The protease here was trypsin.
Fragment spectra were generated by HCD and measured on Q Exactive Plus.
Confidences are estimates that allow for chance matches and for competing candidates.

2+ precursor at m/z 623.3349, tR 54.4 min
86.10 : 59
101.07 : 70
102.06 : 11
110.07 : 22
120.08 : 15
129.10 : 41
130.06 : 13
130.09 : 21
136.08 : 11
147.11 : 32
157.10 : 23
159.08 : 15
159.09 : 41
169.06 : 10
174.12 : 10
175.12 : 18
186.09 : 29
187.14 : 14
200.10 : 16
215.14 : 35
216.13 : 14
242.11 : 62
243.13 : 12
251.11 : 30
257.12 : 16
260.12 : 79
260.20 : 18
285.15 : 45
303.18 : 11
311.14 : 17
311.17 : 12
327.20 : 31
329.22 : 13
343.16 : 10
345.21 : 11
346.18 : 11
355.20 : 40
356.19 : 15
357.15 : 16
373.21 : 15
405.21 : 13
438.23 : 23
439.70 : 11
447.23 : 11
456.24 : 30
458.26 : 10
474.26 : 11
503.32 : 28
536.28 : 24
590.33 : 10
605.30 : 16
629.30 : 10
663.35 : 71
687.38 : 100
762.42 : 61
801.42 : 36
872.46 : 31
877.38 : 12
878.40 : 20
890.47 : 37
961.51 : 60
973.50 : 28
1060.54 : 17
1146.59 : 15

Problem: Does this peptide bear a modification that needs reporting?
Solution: Yes, this peptide carries carbamidomethylation on C7.

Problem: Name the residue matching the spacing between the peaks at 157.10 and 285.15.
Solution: The residue mass of glutamine (Q) is 128.06, which matches the gap of 128.05.

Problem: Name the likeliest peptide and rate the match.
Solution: VGQAQVC(cam)GSVLK (0.99)

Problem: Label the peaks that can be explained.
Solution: 147.11 [y1]; 260.20 [y2]; 503.32 [y5]; 663.35 [y6]; 762.42 [y7]; 890.47 [y8]; 961.51 [y9]; 1146.59 [y11]; 157.10 [b2]; 285.15 [b3]; 356.19 [b4]; 130.09 [y1-NH3]; 872.46 [y8-H2O]; 536.28 [y10-H2O^2]; 129.10 [a2]; 257.12 [internal GQA]; 86.10 [immonium L/I]; 101.07 [immonium Q]

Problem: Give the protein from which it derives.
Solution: Syntaphilin (Snph, Q80U23), residues 332 to 343.

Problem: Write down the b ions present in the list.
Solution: b2, b3 and b4.

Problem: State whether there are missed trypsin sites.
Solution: No.